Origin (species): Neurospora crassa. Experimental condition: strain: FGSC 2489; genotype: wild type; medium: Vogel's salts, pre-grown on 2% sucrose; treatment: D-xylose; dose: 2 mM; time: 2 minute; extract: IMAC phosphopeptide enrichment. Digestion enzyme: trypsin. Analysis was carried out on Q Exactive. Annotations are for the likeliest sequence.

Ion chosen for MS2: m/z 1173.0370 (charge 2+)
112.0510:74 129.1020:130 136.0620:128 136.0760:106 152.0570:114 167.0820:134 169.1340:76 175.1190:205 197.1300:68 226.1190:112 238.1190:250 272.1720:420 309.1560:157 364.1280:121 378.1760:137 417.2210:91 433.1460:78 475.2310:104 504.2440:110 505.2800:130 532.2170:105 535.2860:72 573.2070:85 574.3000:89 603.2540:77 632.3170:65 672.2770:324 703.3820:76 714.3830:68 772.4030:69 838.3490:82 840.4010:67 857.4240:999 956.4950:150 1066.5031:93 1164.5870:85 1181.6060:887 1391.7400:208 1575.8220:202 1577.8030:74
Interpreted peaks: y1 +R 175.12, y4 +GGQ 417.22, y6 +QS 632.32, y8 +PQ 857.42, y9 +V 956.50, y11 +PQ 1181.61, y13 +PI 1391.74, y15 +PS 1575.82, b2 +VP 197.13, b3 +S[Phospho] 364.13, b5 +PA 532.22, b6 +A 603.25, y8-NH3 840.40, y11-NH3 1164.59, b6-H3PO4 505.28, b7-H3PO4 672.28, b11-H3PO4 1066.50, a2 169.13, int(PQ) 226.12, int(PS[Phospho]PA) 433.15
Candidate: VPS[Phospho]PAAS[Phospho]PSPIPQVPQQSGGQR [secure]
Calculated mass: 2344.0614 Da
Share of listed intensity explained: 63%
Cleavages seen: 12 of 21
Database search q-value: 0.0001
Source protein: MIF4G domain-containing protein (NCU07868, U9WGE0)
Location: 149-170
Precursor neutral mass: 2344.059 Da
Stretches of unproven order: V1-P2, P4-A5, P8-S9, P10-I11, P12-Q13, P15-Q16, Q17-S18, G19-Q21